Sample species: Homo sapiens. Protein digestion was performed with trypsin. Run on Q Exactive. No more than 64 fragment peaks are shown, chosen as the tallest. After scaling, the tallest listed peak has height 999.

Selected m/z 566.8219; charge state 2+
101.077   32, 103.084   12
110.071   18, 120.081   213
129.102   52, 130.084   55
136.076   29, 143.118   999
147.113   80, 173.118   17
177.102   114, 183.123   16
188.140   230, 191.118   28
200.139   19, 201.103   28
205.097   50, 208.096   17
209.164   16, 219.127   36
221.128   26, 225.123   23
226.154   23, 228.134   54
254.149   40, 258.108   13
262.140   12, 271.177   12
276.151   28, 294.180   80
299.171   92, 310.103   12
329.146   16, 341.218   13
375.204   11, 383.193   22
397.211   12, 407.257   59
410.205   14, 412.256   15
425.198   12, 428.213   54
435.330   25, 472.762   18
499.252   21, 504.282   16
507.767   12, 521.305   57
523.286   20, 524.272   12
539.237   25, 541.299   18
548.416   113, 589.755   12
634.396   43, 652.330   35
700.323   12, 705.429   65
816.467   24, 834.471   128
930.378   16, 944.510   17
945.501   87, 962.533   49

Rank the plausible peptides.
[+57.0215]-LQEALNLFK, probability 0.85; alternatively other, probability 0.15

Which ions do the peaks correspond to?
143.118 (a1); 120.081 (F immonium); 834.471 (y7); 299.171 (b2); 945.501 (y8-NH3); 147.113 (y1); 294.180 (y2); 705.429 (y6); 521.305 (y4); 130.084 (y1-NH3); 228.134 (int LN); 428.213 (b3); 129.102 (y1-H2O); 962.533 (y8); 634.396 (y5); 816.467 (y7-H2O); 499.252 (b4); 200.139 (int LN-CO); 472.762 (y8-H2O(2+)); 944.510 (y8-H2O); 329.146 (int QEA); 504.282 (y4-NH3); 412.256 (int ALNL); 410.205 (b3-H2O); 341.218 (int LNL); 258.108 (int QE); 271.177 (a2); 375.204 (int NLF)

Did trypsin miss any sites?
No missed cleavages.

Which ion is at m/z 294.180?
The peak at m/z 294.180 is assigned to y2, which represents the last 2 residues (FK), charge 1+.

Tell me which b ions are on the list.
b2, b3 and b4.